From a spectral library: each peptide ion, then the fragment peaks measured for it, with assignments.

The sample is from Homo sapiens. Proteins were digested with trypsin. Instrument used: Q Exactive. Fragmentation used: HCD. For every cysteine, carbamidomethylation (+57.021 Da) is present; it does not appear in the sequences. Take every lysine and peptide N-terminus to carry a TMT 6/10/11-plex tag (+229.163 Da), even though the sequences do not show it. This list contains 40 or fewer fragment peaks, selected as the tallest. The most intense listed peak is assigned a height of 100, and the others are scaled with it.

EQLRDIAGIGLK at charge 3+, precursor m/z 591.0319
120.081|28  136.076|16  167.081|8  175.119|11  230.170|100(whole tag)
248.181|73  294.190|19  317.202|8  359.212|11(b1)  365.240|10
376.276|69(y1)  416.234|26  423.769|15  428.760|15  433.298|23
436.246|17(b5²⁺)  436.276|8  464.272|15  473.329|10  489.361|9(y2)
490.319|24  504.335|42  546.381|36(y3)  563.302|9  577.355|27
587.372|54  599.364|10  632.325|39  667.399|37  707.416|8
716.488|15(y5)  745.408|35  791.487|33  804.458|9  806.983|9
807.485|25  808.987|39  854.458|24(b5-NH3)  858.495|16  1462.852|11
Confidence: 99%

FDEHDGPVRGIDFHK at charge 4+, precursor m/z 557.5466
120.081|16(imm(F))  202.082|6  230.170|83(whole tag)  248.180|17  249.097|5(internal EH-H2O)
257.171|49(y2²⁺)  267.108|5(internal EH)  285.135|10(internal FH)  313.244|5  315.165|9
330.704|13(y3²⁺)  376.275|100(y1)  377.239|7(b1)  379.686|6(b4²⁺)  386.259|8
437.200|10(b5²⁺)  452.265|9(y10³⁺)  465.711|6(b6²⁺)  480.317|19  492.265|63(b2)
513.334|19(y2)  529.852|13  570.416|6  586.393|20  593.313|14(a3)
602.371|32  621.308|43(b3)  621.911|24  623.399|5  641.456|8
660.404|11(y3)  677.892|30(y10²⁺)  678.453|6  695.383|38  735.403|6(y11²⁺)
735.909|7(y11²⁺+i)  784.388|33(b12²⁺)  810.411|6  873.393|23(b5)  1197.650|5
Confidence: 99%

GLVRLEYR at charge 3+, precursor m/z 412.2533
120.081|5  136.076|15(imm(Y))  158.093|11(y1-NH3)  175.119|20(y1)  230.170|51(whole tag)
248.180|100  287.191|11(b1)  315.259|6  321.156|7(y2-NH3)  328.226|13(b4²⁺)
338.182|39(y2)  343.254|7  372.281|14(a2)  376.275|6  400.275|36(b2)
430.285|9  435.292|17  439.291|11  446.797|6  449.289|15(b6²⁺)
467.225|10(y3)  494.334|35  499.344|10(b3)  503.295|5  516.371|6
516.824|6  538.814|13  538.857|9  539.357|19  540.324|6
540.862|11  580.309|18(y4)  638.419|8(b4-NH3)  645.412|6  719.383|9(y5-NH3)
739.445|5  818.450|7(y6-NH3)  830.532|11  832.541|5  920.582|6
Confidence: 99%